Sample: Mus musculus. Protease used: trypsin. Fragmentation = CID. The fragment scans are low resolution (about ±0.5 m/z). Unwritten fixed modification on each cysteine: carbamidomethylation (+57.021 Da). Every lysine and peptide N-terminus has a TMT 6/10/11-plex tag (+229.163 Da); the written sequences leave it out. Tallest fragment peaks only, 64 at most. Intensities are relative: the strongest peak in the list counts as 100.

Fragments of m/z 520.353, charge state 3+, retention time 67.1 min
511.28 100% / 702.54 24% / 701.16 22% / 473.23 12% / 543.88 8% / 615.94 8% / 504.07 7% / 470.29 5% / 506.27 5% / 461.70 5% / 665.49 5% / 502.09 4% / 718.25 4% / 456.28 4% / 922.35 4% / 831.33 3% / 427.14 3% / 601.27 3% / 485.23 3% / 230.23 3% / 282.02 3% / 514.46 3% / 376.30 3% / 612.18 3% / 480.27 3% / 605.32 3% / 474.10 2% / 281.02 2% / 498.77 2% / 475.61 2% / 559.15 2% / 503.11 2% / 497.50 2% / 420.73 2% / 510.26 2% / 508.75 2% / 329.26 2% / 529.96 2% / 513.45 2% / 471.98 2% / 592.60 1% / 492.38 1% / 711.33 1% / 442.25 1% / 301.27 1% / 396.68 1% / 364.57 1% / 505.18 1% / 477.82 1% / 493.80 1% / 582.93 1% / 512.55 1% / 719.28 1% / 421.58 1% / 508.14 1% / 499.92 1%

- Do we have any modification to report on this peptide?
  The answer is no.

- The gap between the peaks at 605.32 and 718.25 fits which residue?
  Gap: 112.93 | Match: leucine or isoleucine (L/I) | Residue mass: 113.08

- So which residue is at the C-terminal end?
  It is lysine (K).

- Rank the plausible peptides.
  VIYILVRPK
Estimated probability: 99%

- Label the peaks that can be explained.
  376.30 (y(1)) | 473.23 (y(2)) | 615.94 (y(8)^2+) | 605.32 (b(3)) | 718.25 (b(4)) | 831.33 (b(5)) | 543.88 (b(7)^2+) | 612.18 (y(3)-NH3) | 514.46 (prec-H2O^3+) | 474.10 (y(2) iso1) | 719.28 (b(4) iso1)

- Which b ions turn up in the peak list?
  b3, b4, b5 and b7.

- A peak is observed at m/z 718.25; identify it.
  That peak, m/z 718.25, is b(4): the first 4 residues (VIYI), charge 1+.

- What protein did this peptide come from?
  Fatty acyl-CoA reductase 2 (Far2, Q7TNT2), residues 39 to 47.